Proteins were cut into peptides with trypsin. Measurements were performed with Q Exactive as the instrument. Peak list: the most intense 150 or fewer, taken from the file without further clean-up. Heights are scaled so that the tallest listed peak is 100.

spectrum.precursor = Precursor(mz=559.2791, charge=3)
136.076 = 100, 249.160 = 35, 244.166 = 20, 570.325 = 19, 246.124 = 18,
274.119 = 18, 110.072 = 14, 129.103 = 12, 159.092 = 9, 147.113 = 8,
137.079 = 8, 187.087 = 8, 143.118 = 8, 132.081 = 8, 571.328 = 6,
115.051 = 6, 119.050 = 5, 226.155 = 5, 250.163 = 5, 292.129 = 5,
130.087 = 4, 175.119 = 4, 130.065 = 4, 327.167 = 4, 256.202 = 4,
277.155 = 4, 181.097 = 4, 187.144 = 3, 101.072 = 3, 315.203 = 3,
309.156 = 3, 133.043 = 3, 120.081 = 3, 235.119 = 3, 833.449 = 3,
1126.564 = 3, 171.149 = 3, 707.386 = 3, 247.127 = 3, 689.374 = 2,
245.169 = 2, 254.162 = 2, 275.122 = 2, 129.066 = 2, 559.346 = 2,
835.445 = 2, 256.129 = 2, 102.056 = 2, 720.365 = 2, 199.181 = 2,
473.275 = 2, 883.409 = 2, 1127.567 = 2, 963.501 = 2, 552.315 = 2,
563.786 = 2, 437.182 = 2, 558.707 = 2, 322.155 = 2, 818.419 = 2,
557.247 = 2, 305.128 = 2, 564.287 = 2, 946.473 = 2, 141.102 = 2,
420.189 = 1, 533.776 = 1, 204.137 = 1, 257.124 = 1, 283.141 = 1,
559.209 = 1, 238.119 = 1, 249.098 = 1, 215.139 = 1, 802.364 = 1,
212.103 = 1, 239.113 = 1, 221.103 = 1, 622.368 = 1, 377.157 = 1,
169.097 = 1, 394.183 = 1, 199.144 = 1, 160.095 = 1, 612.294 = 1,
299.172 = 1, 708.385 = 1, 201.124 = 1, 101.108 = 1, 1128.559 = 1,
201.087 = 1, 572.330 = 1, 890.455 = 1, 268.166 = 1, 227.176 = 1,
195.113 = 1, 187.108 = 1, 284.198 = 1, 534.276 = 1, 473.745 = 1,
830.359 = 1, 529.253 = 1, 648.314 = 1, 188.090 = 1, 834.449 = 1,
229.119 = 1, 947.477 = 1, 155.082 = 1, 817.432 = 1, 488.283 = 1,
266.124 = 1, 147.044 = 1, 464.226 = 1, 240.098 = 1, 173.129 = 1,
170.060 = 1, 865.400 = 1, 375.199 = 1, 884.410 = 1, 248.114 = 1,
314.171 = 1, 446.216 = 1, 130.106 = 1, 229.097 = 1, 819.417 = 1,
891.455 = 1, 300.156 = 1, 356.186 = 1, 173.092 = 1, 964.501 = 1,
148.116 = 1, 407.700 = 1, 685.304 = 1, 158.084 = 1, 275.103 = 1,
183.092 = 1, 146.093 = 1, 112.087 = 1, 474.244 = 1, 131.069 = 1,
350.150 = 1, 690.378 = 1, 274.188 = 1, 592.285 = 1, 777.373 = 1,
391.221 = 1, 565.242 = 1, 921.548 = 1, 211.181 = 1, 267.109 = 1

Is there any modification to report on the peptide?
No, nothing to report.

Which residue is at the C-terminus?
Residue: lysine (K).

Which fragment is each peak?
imm(Y) (136.08) | a2 (249.16) | y2 (244.17) | y6 (570.33) | internal SW-CO (246.12) | internal SW (274.12) | imm(H) (110.07) | y1-H2O (129.10) | imm(W) (159.09) | y1 (147.11) | imm(Y) isotope (137.08) | y6 isotope (571.33) | y2-H2O (226.16) | a2 isotope (250.16) | internal YQ (292.13) | y1-NH3 (130.09) | internal PGTA (327.17) | b2 (277.16) | imm(Q) (101.07) | y3 (315.20) | internal HP (235.12) | y10 (1126.56) | y7 (707.39) | internal SW-CO isotope (247.13) | y7-H2O (689.37) | y2 isotope (245.17) | internal SW isotope (275.12) | y8 (835.45) | internal PGT (256.13) | y5 (473.28) | y10 isotope (1127.57) | y9 (963.50) | y6-H2O (552.32) | y10 2+ (563.79) | internal SWY (437.18) | internal WY-CO (322.16) | y8-NH3 (818.42) | internal YQQH (557.25) | y10 2+ isotope (564.29) | y9-NH3 (946.47) | internal AP-CO (141.10) | internal YQQ (420.19) | internal QQ (257.12) | internal PGT-H2O (238.12) | internal AP (169.10) | internal QQH (394.18) | imm(W) isotope (160.10) | y7 isotope (708.39) | internal IS (201.12) | imm(K) (101.11) | y6 2nd isotope (572.33) | y9-NH3 2+ (473.75) | y11-NH3 2+ (648.31) | y9-NH3 isotope (947.48) | internal PG (155.08) | y8-H2O (817.43) | internal QH (266.12) | internal IS-CO (173.13) | y1-H2O isotope (130.11) | y8-NH3 isotope (819.42) | internal TA (173.09) | y9 isotope (964.50) | y1 isotope (148.12) | y9-NH3 2+ isotope (474.24) | internal WY (350.15) | y7-H2O isotope (690.38) | internal SWYQ (565.24)

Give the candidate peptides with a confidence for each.
YISWYQQHPGTAPK
Assignment confidence: confident

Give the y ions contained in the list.
y1, y2, y3, y5, y6, y7, y8, y9 and y10.

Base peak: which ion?
The ion imm(Y) accounts for m/z 136.076: the immonium ion of tyrosine.

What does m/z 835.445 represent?
The peak at m/z 835.445 belongs to y8, i.e. the last 8 residues (QHPGTAPK), charge 1+.